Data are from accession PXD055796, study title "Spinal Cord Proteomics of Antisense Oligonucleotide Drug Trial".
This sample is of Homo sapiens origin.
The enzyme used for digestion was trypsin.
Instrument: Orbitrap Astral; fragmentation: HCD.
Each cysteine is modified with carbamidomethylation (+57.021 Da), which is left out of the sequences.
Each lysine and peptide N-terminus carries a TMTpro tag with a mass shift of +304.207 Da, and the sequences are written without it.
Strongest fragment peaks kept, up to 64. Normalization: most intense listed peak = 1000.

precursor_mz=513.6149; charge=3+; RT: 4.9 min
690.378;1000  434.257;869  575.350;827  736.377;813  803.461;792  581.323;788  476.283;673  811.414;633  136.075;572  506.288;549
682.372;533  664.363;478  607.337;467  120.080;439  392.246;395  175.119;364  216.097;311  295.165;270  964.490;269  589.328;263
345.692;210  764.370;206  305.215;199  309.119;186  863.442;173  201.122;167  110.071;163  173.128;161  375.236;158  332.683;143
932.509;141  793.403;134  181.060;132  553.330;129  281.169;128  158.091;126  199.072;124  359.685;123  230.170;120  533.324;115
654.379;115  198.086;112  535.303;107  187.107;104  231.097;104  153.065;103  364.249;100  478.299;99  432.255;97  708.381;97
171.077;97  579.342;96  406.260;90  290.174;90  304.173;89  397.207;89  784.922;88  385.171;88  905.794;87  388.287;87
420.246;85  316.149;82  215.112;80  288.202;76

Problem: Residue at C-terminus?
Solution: The residue is arginine (R).

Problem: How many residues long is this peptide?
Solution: Residues: 11.

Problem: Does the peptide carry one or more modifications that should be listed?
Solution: No.

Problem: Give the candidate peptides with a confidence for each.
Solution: {"SNTEIDVTSLR": "99%"}

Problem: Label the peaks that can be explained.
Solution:
  158.091 y1-NH3+
  173.128 internal-VT-CO
  175.119 y1+
  198.086 internal-NT-H2O
  201.122 internal-VT
  216.097 internal-NT
  231.097 internal-TE
  288.202 y2+
  305.215 cleaved tag
  316.149 internal-DVT
  345.692 y6++
  364.249 a1+
  375.236 y3+
  392.246 b1+
  476.283 y4+
  478.299 a2+
  506.288 b2+
  575.350 y5+
  579.342 a3+
  589.328 b3-H2O+
  607.337 b3+
  690.378 y6+
  708.381 a4+
  736.377 b4+
  803.461 y7+
  932.509 y8+
  964.490 b6+